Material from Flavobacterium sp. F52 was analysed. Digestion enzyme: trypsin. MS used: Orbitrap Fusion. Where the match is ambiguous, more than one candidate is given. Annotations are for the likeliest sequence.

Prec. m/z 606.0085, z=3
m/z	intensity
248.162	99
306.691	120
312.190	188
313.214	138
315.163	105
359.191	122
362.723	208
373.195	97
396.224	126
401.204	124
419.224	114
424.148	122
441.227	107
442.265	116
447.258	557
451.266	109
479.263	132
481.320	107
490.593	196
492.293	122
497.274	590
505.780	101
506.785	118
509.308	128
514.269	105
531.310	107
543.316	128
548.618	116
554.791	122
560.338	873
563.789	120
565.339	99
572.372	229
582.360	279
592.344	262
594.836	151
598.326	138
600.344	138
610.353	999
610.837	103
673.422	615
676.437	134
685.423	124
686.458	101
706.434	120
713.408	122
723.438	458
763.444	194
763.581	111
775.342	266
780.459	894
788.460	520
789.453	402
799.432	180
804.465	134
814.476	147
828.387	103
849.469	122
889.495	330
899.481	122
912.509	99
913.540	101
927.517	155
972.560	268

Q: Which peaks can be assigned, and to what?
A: y2 248.162 | b3 312.190 | y3-17 359.191 | PLNA internal 396.224 | IGFT internal 419.224 | y4 447.258 | b5-18 479.263 | b5 497.274 | PLNAI internal 509.308 | y5-17 543.316 | y5 560.338 | a6 582.360 | b6-18 592.344 | y11-18^2+ 594.836 | b6 610.353 | y6 673.422 | b7 723.438 | b8 780.459 | y16-17^2+ 849.469 | y8 889.495 | b9 927.517

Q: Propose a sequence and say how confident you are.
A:
  TPLNAIIGFTDLLAQTK | very strong

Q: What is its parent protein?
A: Sensory/regulatory protein RpfC (luxQ, A0AAC9GK09, Flavobacterium anhuiense), residues 195 to 211.